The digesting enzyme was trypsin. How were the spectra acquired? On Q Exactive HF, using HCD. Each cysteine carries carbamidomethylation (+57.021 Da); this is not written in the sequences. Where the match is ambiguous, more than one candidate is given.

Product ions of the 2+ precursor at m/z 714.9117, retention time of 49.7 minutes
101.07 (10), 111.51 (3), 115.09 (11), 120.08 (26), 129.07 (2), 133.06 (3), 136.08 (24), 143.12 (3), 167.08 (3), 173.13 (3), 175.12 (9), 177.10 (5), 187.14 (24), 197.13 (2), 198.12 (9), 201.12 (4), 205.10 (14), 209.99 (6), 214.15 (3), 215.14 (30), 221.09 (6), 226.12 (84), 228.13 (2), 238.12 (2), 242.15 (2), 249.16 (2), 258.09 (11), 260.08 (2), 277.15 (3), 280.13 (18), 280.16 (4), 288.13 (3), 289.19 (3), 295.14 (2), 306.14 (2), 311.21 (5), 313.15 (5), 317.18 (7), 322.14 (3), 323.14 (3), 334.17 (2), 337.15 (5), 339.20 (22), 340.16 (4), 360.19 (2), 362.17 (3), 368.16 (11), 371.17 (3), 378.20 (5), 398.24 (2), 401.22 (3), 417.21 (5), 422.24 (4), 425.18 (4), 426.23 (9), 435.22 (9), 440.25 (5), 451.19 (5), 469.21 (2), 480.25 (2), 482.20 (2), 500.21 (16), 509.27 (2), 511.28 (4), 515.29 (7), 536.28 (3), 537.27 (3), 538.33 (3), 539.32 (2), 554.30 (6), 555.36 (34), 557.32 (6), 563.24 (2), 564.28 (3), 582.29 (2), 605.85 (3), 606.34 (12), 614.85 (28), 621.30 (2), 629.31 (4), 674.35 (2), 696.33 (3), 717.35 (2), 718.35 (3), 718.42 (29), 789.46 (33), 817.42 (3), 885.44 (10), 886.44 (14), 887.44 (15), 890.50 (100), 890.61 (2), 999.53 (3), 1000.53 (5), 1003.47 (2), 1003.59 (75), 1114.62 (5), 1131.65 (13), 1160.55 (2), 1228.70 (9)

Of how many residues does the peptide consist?
The peptide has 13 residues.

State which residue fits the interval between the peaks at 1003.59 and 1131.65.
The spacing of 128.06 matches glutamine (Q), whose residue mass is 128.06.

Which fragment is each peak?
175.12 is y1 | 555.36 is y5 | 718.42 is y6 | 789.46 is y7 | 890.50 is y8 | 1003.59 is y9 | 1131.65 is y10 | 1228.70 is y11 | 614.85 is y11²⁺ | 201.12 is b2 | 426.23 is b4 | 539.32 is b5 | 538.33 is y5-NH3 | 1114.62 is y10-NH3 | 557.32 is y10-H2O²⁺ | 605.85 is y11-H2O²⁺ | 606.34 is y11-NH3²⁺ | 280.16 is b3-H2O | 173.13 is a2 | 398.24 is a4 | 187.14 is int(IT-CO) | 197.13 is int(IT-H2O) | 198.12 is int(PQ-CO) | 214.15 is int(QI-CO) | 215.14 is int(IT) | 226.12 is int(PQ) | 242.15 is int(QI) | 295.14 is int(SPQ-H2O) | 313.15 is int(SPQ) | 339.20 is int(PQI) | 440.25 is int(PQIT) | 511.28 is int(PQITA) | 674.35 is int(PQITAY) | 101.07 is imm. Q | 136.08 is imm. Y

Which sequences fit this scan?
ISPQITAYPAVIR
Confidence in the match: secure

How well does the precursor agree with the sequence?
Theoretical m/z = 714.9141, thus error = -3.4 ppm.

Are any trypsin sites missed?
None.